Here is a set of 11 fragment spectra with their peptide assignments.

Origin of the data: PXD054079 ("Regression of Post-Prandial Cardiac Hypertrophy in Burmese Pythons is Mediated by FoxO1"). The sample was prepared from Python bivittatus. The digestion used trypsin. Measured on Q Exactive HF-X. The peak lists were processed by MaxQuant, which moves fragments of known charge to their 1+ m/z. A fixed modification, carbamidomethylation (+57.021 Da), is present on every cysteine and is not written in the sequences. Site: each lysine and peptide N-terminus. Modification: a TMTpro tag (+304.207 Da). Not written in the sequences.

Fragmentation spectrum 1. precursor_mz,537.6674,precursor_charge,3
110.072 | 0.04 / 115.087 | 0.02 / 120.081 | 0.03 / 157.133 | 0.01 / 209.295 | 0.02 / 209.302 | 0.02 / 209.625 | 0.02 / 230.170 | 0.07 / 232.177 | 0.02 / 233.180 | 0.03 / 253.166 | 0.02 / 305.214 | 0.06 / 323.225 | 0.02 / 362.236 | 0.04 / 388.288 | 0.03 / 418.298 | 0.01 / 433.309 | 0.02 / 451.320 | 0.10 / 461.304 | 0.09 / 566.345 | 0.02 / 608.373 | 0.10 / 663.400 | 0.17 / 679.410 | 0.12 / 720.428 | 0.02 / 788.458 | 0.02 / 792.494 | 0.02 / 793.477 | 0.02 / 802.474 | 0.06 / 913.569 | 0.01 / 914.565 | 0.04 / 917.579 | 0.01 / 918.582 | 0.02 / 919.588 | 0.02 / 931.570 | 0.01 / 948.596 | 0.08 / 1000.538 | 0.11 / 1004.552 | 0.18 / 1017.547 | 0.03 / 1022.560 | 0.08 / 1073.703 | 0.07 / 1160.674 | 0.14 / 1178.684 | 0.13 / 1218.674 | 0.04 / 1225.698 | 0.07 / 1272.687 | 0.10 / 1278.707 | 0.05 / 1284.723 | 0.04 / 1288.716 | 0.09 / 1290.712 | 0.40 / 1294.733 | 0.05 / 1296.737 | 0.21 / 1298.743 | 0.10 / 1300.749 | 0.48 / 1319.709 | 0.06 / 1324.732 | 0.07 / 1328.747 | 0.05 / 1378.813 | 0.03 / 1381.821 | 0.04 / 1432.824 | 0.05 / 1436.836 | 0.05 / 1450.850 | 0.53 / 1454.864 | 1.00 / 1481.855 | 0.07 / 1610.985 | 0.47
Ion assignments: {"120.08": "imm. F", "305.21": "cleaved tag", "362.24": "b(1)+", "433.31": "a(2)+", "451.32": "y(1)+", "461.30": "b(2)+", "566.35": "y(2)+", "608.37": "b(3)+", "663.40": "y(3)+", "679.41": "b(4)+", "792.49": "b(5)+", "802.47": "y(4)-NH3+", "931.57": "b(6)-NH3+", "948.60": "b(6)+", "1160.67": "b(8)+", "1610.99": "parent+"}
Candidate peptides:
- GVFAIRPDK - 99%
Chemical formula: C62[13C]14H125N15[15N]4O18 | Monoisotopic mass: 1609.9801 Da | Explained intensity: 25% | Backbone bonds with an ion: 8 of 8 | Organism: Python bivittatus | Precursor neutral mass: 1609.980 Da

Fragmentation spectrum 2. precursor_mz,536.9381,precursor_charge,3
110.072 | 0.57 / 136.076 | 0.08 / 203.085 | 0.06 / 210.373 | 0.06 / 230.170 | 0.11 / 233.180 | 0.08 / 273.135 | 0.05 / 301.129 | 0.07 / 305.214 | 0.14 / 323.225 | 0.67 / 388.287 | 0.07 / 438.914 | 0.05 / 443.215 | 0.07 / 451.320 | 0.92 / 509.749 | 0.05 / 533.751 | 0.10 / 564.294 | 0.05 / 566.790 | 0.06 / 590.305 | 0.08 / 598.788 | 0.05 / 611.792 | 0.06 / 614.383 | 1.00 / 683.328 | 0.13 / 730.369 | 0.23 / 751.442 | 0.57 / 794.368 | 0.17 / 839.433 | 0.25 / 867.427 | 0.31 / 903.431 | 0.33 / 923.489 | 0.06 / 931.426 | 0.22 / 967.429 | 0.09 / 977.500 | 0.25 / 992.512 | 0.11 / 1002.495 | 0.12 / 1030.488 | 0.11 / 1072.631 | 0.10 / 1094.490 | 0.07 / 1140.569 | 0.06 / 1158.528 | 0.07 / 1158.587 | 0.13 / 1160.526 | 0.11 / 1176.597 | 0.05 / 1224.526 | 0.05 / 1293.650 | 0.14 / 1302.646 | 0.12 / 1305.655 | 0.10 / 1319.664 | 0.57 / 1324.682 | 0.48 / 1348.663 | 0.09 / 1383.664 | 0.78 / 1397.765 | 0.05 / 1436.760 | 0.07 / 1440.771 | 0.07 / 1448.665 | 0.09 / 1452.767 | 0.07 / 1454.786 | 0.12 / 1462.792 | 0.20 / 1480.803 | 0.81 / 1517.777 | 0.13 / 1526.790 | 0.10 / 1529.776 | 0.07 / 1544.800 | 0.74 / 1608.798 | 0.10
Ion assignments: {"110.07": "imm. H", "136.08": "imm. Y", "305.21": "cleaved tag", "451.32": "y(1)+", "614.38": "y(2)+", "751.44": "y(3)+", "794.37": "b(5)-CH4SO+", "923.49": "y(5)+", "931.43": "b(6)-CH4SO+", "992.51": "y(6)-H2O+", "1094.49": "b(7)-CH4SO+", "1608.80": "parent+"}
Candidate peptides:
- M[Oxidation]M[Oxidation]SGDHYK - 99%
Chemical formula: C56[13C]14H111N13[15N]4O21S2 | Monoisotopic mass: 1607.7933 Da | Explained intensity: 31% | Backbone bonds with an ion: 4 of 7 | Organism: Python bivittatus | Precursor neutral mass: 1607.792 Da

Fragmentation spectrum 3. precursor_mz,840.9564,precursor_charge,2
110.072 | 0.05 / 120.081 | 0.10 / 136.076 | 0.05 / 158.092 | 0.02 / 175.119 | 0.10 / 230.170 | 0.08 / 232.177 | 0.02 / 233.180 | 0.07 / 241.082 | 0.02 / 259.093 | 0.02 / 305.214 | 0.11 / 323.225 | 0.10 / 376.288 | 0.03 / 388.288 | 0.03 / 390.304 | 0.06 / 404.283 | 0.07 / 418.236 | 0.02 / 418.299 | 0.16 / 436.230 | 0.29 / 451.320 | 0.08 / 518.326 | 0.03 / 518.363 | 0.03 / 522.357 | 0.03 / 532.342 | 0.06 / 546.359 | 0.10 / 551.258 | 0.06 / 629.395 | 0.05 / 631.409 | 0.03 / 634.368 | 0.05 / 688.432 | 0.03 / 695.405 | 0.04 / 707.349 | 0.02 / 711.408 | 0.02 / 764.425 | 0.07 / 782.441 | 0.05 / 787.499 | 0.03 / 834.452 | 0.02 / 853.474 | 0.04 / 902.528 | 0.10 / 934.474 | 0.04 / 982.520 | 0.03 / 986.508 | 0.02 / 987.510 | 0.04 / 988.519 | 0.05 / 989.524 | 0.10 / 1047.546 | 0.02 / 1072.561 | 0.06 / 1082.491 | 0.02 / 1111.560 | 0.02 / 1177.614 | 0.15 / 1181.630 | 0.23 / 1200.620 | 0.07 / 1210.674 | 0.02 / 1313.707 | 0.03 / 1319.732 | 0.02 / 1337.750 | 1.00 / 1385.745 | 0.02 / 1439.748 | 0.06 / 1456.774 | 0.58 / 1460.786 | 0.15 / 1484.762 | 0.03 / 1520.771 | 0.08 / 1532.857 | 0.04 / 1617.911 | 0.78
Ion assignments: {"120.08": "imm. F", "158.09": "y(1)-NH3+", "175.12": "y(1)+", "305.21": "cleaved tag", "390.30": "a(1)+", "418.30": "b(1)+", "518.36": "a(2)+", "546.36": "b(2)+", "629.40": "b(3)-CH4SO+", "634.37": "y(5)+", "834.45": "y(7)+", "988.52": "y(9)+", "1047.55": "b(7)+"}
Candidate peptides:
- LQM[Oxidation]PGAEFQLAR - 90%
Chemical formula: C68[13C]7H122N18[15N]2O21S | Monoisotopic mass: 1679.8990 Da | Explained intensity: 15% | Backbone bonds with an ion: 6 of 11 | Organism: Python bivittatus | Precursor neutral mass: 1679.898 Da

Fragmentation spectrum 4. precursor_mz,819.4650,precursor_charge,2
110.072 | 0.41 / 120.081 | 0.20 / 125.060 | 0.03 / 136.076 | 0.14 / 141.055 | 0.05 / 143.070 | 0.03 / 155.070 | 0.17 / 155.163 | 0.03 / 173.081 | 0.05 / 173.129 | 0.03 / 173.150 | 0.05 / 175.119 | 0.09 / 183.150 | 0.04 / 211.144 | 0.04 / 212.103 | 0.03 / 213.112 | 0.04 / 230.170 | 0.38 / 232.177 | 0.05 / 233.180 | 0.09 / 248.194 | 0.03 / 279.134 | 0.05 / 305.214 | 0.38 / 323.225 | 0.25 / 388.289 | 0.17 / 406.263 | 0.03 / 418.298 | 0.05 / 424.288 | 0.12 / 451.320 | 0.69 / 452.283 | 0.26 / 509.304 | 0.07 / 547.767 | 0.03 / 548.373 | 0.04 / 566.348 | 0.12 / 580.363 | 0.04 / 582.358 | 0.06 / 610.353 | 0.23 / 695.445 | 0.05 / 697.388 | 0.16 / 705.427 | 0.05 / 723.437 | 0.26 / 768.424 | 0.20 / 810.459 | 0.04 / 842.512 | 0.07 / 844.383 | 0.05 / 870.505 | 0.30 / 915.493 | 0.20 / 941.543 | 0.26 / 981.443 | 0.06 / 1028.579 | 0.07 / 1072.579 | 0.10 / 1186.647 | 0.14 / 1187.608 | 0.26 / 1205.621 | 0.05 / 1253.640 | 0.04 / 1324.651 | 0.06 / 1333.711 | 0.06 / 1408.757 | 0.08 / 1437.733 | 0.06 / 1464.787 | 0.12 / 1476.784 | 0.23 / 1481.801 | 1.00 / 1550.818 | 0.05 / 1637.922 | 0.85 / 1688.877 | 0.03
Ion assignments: {"120.08": "imm. F", "305.21": "cleaved tag", "424.29": "a(1)+", "451.32": "y(1)+", "452.28": "b(1)+", "509.30": "b(2)+", "566.35": "y(2)+", "582.36": "a(3)+", "610.35": "b(3)+", "695.45": "a(4)+", "697.39": "y(3)+", "705.43": "b(4)-H2O+", "723.44": "b(4)+", "768.42": "y(4)+", "810.46": "parent-H2O++", "842.51": "a(5)+", "870.51": "b(5)+", "915.49": "y(5)+", "941.54": "b(6)+", "1028.58": "y(6)+", "1072.58": "b(7)+", "1186.65": "y(8)+", "1187.61": "b(8)+", "1637.92": "parent+"}
Candidate peptides:
- FGTLFAMDK - 99%
Chemical formula: C64[13C]14H122N12[15N]4O19S | Monoisotopic mass: 1636.9144 Da | Explained intensity: 54% | Backbone bonds with an ion: 8 of 8 | Organism: Python bivittatus | Precursor neutral mass: 1636.915 Da

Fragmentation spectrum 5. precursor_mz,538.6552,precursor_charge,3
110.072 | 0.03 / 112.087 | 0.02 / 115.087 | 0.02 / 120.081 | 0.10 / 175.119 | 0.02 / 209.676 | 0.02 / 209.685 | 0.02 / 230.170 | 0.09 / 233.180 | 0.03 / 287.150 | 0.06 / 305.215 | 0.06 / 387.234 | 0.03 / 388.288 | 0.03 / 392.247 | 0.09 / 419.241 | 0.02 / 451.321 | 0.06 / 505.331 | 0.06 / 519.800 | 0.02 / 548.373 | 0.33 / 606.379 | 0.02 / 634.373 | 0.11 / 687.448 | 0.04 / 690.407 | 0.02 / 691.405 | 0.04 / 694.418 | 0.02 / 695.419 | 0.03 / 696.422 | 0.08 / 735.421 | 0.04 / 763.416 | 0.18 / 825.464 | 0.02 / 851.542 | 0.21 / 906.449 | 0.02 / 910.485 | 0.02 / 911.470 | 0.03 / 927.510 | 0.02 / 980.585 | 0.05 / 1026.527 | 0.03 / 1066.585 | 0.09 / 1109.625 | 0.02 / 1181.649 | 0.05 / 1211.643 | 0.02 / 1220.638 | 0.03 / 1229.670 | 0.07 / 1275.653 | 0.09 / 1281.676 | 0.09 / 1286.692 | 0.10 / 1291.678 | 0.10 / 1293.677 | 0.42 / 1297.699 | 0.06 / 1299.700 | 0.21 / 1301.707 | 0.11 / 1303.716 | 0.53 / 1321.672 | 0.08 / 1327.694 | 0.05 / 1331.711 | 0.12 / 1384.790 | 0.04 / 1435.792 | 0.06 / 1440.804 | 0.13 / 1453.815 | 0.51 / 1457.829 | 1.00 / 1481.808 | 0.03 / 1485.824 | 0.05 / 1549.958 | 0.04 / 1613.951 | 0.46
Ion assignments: {"112.09": "imm. R-NH3", "120.08": "imm. F", "305.22": "cleaved tag", "392.25": "b(1)+", "451.32": "y(1)+", "505.33": "b(2)+", "548.37": "y(2)+", "606.38": "a(3)+", "634.37": "b(3)+", "687.45": "y(3)-NH3+", "735.42": "a(4)+", "763.42": "b(4)+", "851.54": "y(4)+", "910.49": "b(5)+", "980.59": "y(5)+", "1066.59": "b(6)+", "1109.63": "y(6)+", "1613.95": "parent+"}
Candidate peptides:
- SIEEFRPK - 99%
Chemical formula: C61[13C]14H122N14[15N]4O20 | Monoisotopic mass: 1612.9434 Da | Explained intensity: 30% | Backbone bonds with an ion: 7 of 7 | Organism: Python bivittatus | Precursor neutral mass: 1612.944 Da

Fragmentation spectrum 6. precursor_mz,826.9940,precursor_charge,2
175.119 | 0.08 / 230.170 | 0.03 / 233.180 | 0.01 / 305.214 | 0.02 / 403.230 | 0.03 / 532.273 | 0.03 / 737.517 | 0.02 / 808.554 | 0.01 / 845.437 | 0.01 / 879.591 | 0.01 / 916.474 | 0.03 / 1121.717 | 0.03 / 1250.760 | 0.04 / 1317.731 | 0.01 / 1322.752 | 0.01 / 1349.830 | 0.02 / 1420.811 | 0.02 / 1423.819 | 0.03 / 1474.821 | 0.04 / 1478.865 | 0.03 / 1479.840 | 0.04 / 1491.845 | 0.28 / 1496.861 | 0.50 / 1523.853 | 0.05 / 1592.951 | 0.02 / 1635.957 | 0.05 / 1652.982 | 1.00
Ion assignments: {"175.12": "y(1)+", "305.21": "cleaved tag", "403.23": "y(3)+", "532.27": "y(4)+", "737.52": "b(1)+", "808.55": "b(2)+", "845.44": "y(7)+", "879.59": "b(3)+", "916.47": "y(8)+", "1121.72": "b(5)+", "1250.76": "b(6)+", "1349.83": "b(7)+", "1478.87": "b(8)+", "1652.98": "parent+"}
Candidate peptides:
- KAALEEVER - 90%
Chemical formula: C60[13C]14H127N15[15N]4O22 | Monoisotopic mass: 1651.9754 Da | Explained intensity: 55% | Backbone bonds with an ion: 7 of 8 | Organism: Python bivittatus | Precursor neutral mass: 1651.973 Da

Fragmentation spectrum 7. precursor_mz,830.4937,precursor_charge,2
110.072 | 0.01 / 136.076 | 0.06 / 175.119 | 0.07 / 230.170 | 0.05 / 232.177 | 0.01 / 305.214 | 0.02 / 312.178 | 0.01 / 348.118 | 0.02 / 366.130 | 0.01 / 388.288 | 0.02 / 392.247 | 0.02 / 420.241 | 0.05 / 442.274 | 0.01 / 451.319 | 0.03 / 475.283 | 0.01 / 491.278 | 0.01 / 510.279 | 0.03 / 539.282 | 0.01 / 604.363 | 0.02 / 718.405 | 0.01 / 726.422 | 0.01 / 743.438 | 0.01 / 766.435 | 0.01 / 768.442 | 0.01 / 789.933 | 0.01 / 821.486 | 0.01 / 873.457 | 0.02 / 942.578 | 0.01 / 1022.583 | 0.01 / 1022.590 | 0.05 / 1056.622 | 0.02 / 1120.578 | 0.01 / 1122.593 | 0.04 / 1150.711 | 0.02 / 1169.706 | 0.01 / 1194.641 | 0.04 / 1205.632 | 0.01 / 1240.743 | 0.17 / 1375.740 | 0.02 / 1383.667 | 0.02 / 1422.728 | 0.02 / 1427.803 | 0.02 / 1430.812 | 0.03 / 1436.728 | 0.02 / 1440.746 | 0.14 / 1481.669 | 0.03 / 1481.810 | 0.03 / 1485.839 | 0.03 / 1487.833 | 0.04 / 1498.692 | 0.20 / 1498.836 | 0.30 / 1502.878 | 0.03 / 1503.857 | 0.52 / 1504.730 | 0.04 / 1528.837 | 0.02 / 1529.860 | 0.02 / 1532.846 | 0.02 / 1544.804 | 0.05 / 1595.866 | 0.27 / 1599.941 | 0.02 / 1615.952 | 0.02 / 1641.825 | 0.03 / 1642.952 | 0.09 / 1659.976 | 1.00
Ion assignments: {"110.07": "imm. H", "175.12": "y(1)+", "305.21": "cleaved tag", "312.18": "y(2)+", "392.25": "a(1)+", "420.24": "b(1)+", "491.28": "b(2)+", "510.28": "y(4)+", "604.36": "b(3)+", "718.41": "b(4)+", "743.44": "b(8)++", "821.49": "parent-H2O++", "942.58": "y(5)+", "1056.62": "y(6)+", "1150.71": "b(5)+", "1169.71": "y(7)+", "1240.74": "y(8)+", "1659.98": "parent+"}
Candidate peptides:
- DALNKPTHR - 90%
Chemical formula: C60[13C]14H124N18[15N]4O20 | Monoisotopic mass: 1658.9713 Da | Explained intensity: 38% | Backbone bonds with an ion: 7 of 8 | Organism: Python bivittatus | Precursor neutral mass: 1658.973 Da

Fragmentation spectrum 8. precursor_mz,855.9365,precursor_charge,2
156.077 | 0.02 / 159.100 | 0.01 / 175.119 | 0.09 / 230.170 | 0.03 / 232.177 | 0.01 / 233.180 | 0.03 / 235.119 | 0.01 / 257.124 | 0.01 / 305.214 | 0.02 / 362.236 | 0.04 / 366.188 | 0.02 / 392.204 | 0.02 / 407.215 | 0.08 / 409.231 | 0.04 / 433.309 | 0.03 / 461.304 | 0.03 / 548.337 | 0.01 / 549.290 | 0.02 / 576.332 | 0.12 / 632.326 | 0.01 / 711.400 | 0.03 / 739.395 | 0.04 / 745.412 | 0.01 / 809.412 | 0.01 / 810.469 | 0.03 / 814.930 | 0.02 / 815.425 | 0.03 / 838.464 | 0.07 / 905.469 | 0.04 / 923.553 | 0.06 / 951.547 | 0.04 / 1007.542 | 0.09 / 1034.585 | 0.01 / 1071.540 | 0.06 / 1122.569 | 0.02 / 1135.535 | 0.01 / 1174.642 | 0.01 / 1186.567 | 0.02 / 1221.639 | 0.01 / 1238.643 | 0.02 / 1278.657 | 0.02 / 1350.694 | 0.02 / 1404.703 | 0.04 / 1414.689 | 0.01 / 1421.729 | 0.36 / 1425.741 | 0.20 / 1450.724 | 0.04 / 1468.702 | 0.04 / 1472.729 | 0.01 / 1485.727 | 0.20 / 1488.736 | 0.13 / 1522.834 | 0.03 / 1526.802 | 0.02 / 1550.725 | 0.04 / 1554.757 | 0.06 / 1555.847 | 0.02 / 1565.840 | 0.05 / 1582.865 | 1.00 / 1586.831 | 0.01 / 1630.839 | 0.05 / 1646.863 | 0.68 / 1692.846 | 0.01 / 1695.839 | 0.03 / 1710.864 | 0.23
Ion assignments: {"175.12": "y(1)+", "305.21": "cleaved tag", "362.24": "b(1)+", "392.20": "y(3)-NH3+", "409.23": "y(3)+", "433.31": "a(2)+", "461.30": "b(2)+", "548.34": "a(3)+", "549.29": "y(5)-CH4SO+", "576.33": "b(3)+", "711.40": "a(4)+", "739.40": "b(4)+", "809.41": "y(7)-CH4SO+", "810.47": "a(5)+", "838.46": "b(5)+", "923.55": "a(6)+", "951.55": "b(6)+", "1034.59": "b(7)-CH4SO+", "1071.54": "y(9)-CH4SO+", "1135.54": "y(9)+", "1186.57": "y(10)-CH4SO+", "1238.64": "b(9)-CH4SO+", "1710.86": "parent+"}
Candidate peptides:
- GVDYVIM[Oxidation]GM[Oxidation]PHR - 90%
Chemical formula: C68[13C]7H120N18[15N]2O21S2 | Monoisotopic mass: 1709.8554 Da | Explained intensity: 22% | Backbone bonds with an ion: 8 of 11 | Organism: Python bivittatus | Precursor neutral mass: 1709.858 Da

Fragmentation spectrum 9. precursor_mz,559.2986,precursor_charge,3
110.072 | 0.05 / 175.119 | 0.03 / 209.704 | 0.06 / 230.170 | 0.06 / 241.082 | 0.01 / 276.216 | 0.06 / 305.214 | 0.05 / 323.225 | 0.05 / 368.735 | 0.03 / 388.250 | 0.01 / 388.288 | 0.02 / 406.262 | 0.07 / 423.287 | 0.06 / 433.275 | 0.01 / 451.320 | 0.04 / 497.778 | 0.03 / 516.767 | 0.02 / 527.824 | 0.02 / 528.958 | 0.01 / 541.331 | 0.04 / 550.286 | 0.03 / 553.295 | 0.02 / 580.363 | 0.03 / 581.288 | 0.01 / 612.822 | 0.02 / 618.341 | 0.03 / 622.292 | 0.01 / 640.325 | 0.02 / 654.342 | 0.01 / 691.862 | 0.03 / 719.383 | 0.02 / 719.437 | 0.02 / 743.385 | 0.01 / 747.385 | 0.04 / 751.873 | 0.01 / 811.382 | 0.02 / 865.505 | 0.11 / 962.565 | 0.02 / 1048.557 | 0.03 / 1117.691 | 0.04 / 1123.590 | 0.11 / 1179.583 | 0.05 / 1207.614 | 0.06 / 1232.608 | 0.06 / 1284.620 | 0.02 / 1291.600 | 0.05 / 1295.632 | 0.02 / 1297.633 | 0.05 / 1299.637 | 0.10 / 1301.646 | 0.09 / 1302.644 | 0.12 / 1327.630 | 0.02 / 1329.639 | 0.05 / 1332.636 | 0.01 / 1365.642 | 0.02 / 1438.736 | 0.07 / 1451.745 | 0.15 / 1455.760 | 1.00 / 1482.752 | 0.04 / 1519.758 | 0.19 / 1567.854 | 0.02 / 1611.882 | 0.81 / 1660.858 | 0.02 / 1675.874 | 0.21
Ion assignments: {"305.21": "cleaved tag", "368.74": "y(3)++", "451.32": "y(1)+", "497.78": "y(5)++", "553.30": "b(2)+", "580.36": "y(2)+", "612.82": "y(7)++", "618.34": "b(3)-CH4SO+", "654.34": "a(3)+", "719.44": "y(3)-NH3+", "747.39": "b(4)-CH4SO+", "811.38": "b(4)+", "865.51": "y(4)+", "1123.59": "y(6)+", "1207.61": "y(7)-NH3+", "1675.87": "parent+"}
Candidate peptides:
- M[Oxidation]TEEEREK - 90%
Chemical formula: C57[13C]14H120N14[15N]4O25S | Monoisotopic mass: 1674.8744 Da | Explained intensity: 18% | Backbone bonds with an ion: 7 of 7 | Organism: Python bivittatus | Precursor neutral mass: 1674.874 Da

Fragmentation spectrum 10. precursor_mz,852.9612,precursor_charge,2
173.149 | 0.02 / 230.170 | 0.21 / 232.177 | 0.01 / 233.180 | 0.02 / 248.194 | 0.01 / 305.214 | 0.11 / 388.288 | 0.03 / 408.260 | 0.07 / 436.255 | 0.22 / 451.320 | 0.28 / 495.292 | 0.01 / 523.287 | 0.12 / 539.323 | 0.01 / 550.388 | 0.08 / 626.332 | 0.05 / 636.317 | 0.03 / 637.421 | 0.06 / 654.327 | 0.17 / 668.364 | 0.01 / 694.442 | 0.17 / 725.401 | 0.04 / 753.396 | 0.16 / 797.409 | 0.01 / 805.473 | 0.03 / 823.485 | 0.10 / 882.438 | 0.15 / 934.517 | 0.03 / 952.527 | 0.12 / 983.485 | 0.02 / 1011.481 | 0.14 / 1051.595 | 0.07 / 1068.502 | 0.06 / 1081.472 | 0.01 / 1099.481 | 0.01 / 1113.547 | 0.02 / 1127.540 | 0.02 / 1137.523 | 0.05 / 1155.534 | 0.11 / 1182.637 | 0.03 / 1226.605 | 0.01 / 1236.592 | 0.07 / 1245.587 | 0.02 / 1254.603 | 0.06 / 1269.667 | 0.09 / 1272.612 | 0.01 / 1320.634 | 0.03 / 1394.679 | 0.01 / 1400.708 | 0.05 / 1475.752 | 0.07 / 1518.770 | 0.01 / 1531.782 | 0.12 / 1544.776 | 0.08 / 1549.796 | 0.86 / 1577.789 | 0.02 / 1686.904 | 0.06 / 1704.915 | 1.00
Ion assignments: {"305.21": "cleaved tag", "408.26": "a(1)+", "436.26": "b(1)+", "451.32": "y(1)+", "495.29": "a(2)+", "523.29": "b(2)+", "550.39": "y(2)+", "626.33": "a(3)+", "636.32": "b(3)-H2O+", "637.42": "y(3)+", "654.33": "b(3)+", "694.44": "y(4)+", "725.40": "a(4)+", "753.40": "b(4)+", "805.47": "y(5)-H2O+", "823.49": "y(5)+", "882.44": "b(5)+", "934.52": "y(6)-H2O+", "952.53": "y(6)+", "983.49": "a(6)+", "1011.48": "b(6)+", "1051.60": "y(7)+", "1068.50": "b(7)+", "1127.54": "a(8)+", "1137.52": "b(8)-H2O+", "1155.53": "b(8)+", "1182.64": "y(8)+", "1226.61": "a(9)+", "1236.59": "b(9)-H2O+", "1254.60": "b(9)+", "1269.67": "y(9)+", "1704.92": "parent+"}
Candidate peptides:
- MSMVEEGSVK - 99%
Chemical formula: C60[13C]14H127N13[15N]4O23S2 | Monoisotopic mass: 1703.9083 Da | Explained intensity: 68% | Backbone bonds with an ion: 9 of 9 | Organism: Python bivittatus | Precursor neutral mass: 1703.908 Da

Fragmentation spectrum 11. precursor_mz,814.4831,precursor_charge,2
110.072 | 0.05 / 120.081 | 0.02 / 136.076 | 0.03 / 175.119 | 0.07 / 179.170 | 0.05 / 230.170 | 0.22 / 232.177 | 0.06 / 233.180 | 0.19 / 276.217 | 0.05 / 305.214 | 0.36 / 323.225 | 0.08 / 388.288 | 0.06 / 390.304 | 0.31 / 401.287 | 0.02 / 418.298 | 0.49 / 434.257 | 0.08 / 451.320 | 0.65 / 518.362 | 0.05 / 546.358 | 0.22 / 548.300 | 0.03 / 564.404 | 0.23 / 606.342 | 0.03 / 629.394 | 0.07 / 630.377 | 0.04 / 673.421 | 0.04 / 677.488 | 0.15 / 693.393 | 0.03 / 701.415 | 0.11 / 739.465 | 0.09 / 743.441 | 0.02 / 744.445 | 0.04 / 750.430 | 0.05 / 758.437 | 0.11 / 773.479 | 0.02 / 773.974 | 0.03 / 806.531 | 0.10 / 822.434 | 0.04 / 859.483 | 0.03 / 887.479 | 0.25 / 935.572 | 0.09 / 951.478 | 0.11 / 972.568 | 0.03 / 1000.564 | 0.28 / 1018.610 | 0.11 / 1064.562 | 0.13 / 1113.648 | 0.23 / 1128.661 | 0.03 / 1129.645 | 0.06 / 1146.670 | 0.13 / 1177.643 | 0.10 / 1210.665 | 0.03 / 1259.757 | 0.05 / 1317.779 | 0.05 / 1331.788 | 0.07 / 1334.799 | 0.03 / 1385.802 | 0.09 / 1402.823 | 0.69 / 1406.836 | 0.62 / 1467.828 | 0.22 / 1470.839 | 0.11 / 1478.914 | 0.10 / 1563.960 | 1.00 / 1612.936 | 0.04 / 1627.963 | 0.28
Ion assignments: {"305.21": "cleaved tag", "390.30": "a(1)+", "418.30": "b(1)+", "451.32": "y(1)+", "518.36": "a(2)+", "546.36": "b(2)+", "564.40": "y(2)+", "629.39": "b(3)-CH4SO+", "677.49": "y(3)+", "693.39": "b(3)+", "758.44": "b(4)-CH4SO+", "806.53": "y(4)+", "822.43": "b(4)+", "887.48": "b(5)-CH4SO+", "935.57": "y(5)+", "951.48": "b(5)+", "1000.56": "b(6)-CH4SO+", "1018.61": "y(6)-CH4SO+", "1064.56": "b(6)+", "1113.65": "b(7)-CH4SO+", "1146.67": "y(7)-CH4SO+", "1177.64": "b(7)+", "1210.67": "y(7)+", "1627.96": "parent+"}
Candidate peptides:
- IQM[Oxidation]EELIK - 99%
Chemical formula: C60[13C]14H128N12[15N]4O21S | Monoisotopic mass: 1626.9512 Da | Explained intensity: 49% | Backbone bonds with an ion: 7 of 7 | Organism: Python bivittatus | Precursor neutral mass: 1626.952 Da